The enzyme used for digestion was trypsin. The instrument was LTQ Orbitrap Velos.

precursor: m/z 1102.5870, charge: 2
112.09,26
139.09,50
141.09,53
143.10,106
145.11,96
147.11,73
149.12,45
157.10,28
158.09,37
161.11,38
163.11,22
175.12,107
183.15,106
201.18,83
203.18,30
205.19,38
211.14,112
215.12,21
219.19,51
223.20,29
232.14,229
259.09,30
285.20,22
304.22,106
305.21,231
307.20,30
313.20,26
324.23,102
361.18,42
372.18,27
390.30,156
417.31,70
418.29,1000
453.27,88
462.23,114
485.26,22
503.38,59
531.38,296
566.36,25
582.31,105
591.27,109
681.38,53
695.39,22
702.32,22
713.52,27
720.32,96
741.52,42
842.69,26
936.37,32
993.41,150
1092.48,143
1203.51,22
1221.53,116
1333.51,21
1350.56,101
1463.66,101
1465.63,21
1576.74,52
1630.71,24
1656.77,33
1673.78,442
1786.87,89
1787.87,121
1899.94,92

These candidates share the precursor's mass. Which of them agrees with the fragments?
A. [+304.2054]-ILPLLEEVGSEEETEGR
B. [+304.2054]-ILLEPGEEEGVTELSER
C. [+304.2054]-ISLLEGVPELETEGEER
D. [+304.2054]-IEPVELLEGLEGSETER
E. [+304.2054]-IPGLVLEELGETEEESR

A

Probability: 0.99
Ions assigned:
immonium R-NH3: 112.09
int VG: 157.10
y1-NH3: 158.09
y1: 175.12
int LP-CO: 183.15
int LP: 211.14
y2-NH3: 215.12
y2: 232.14
int EE: 259.09
whole tag: 305.21
int LPL: 324.23
y3: 361.18
int LEE: 372.18
a1: 390.30
b1: 418.29
int PLLE: 453.27
y4: 462.23
a2: 503.38
b2: 531.38
int PLLEE: 582.31
y5: 591.27
int PLLEEV: 681.38
a4: 713.52
y6: 720.32
b4: 741.52
y9: 993.41
y10: 1092.48
y11-H2O: 1203.51
y11: 1221.53
y12: 1350.56
y13: 1463.66
y14: 1576.74
y15-NH3: 1656.77
y15: 1673.78
y16: 1786.87
y16 isotope: 1787.87